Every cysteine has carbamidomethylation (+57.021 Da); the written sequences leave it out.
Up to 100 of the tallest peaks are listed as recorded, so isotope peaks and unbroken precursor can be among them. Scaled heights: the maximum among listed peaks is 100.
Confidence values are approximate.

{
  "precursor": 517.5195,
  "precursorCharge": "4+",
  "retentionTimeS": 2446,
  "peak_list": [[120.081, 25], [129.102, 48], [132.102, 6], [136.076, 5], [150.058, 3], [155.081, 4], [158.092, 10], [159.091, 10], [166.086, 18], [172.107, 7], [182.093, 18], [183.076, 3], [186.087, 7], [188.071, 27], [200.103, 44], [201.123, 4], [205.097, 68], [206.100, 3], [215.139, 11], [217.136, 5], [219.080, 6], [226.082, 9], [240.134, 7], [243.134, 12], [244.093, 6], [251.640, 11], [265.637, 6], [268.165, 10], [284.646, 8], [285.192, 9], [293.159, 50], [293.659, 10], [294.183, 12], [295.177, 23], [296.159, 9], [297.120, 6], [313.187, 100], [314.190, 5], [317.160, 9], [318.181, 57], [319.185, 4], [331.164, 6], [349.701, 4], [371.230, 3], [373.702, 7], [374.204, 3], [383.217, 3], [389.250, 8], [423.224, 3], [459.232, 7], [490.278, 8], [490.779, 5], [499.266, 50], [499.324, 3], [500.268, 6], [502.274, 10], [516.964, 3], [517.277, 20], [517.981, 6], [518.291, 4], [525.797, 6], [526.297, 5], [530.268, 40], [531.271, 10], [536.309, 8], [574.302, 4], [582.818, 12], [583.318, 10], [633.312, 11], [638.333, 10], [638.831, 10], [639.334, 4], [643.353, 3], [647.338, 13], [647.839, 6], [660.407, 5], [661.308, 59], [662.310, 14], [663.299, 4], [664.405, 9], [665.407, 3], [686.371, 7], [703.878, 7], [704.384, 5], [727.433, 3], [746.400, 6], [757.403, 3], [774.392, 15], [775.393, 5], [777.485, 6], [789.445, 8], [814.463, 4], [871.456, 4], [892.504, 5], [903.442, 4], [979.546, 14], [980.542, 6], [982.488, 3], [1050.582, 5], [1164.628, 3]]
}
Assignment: SSRQAMLENASDIKLEKF
Certainty: 0.99
Mods: none; Precursor error: +1.1 ppm; Share of listed intensity explained: 35%; Source protein: ATP-binding cassette sub-family F member 1 (ABCF1, Q8NE71); Protein's organism: Homo sapiens; Observed mass: 2066.049 Da; Cleavage: one end was not made by the enzyme
Labelled peaks: 120.081 [F immonium], 166.086 [y1], 265.637 [b5++], 294.183 [y2], 371.230 [internal-KLE], 389.250 [y6++], 423.224 [y3], 459.232 [b4], 490.278 [y8++], 490.779 [y8++ isotope], 499.324 [internal-KLEK], 502.274 [a5], 525.797 [y9++], 526.297 [y9++ isotope], 530.268 [b5], 531.271 [b5 isotope], 536.309 [y4], 574.302 [y10-NH3++], 582.818 [y10++], 583.318 [y10++ isotope], 633.312 [a6], 638.333 [y11-H2O++], 638.831 [y11-H2O++ isotope], 639.334 [y11-H2O++ 2nd isotope], 647.338 [y11++], 647.839 [y11++ isotope], 661.308 [b6], 662.310 [b6 isotope], 664.405 [y5], 665.407 [y5 isotope], 703.878 [y12++], 704.384 [y12++ isotope], 746.400 [a7], 774.392 [b7], 775.393 [b7 isotope], 777.485 [y6], 892.504 [y7], 903.442 [b8], 979.546 [y8], 980.542 [y8 isotope], 1050.582 [y9], 1164.628 [y10]

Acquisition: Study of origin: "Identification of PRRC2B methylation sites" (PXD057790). This one is from Homo sapiens. The sample: strain: HEK 293T; extract: chymotrypsin digest. Protein cleavage by chymotrypsin. Peptides were fragmented with HCD and the spectra were recorded on Q Exactive.